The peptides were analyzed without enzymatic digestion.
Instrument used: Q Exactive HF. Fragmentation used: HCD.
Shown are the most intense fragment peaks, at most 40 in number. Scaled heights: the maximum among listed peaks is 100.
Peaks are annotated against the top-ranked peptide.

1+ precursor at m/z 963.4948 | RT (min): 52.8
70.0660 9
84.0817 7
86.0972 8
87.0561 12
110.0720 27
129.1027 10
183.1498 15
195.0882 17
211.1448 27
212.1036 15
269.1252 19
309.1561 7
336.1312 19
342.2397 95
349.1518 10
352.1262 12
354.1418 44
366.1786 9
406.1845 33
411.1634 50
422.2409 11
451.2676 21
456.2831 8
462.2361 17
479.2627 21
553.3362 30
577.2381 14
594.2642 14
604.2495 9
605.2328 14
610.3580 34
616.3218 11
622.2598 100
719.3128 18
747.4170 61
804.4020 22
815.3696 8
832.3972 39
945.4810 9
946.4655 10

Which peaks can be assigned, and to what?
70.0660: immonium P, 86.0972: immonium L/I, 87.0561: immonium N, 110.0720: immonium H, 183.1498: internal PI-CO, 195.0882: internal HG, 211.1448: internal PI, 212.1036: internal PN, 269.1252: internal GPN, 309.1561: internal PNP, 342.2397: y3+, 354.1418: b3+, 366.1786: internal GPNP, 406.1845: internal HGPN, 411.1634: b4+, 422.2409: internal PNPI, 456.2831: y4+, 553.3362: y5+, 594.2642: a6+, 604.2495: b6-H2O+, 605.2328: b6-NH3+, 610.3580: y6+, 622.2598: b6+, 719.3128: b7+, 747.4170: y7+, 804.4020: a8+, 815.3696: b8-NH3+, 832.3972: b8+, 945.4810: precursor-H2O+, 946.4655: precursor-NH3+

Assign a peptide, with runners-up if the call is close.
SEHGPNPIL (99%)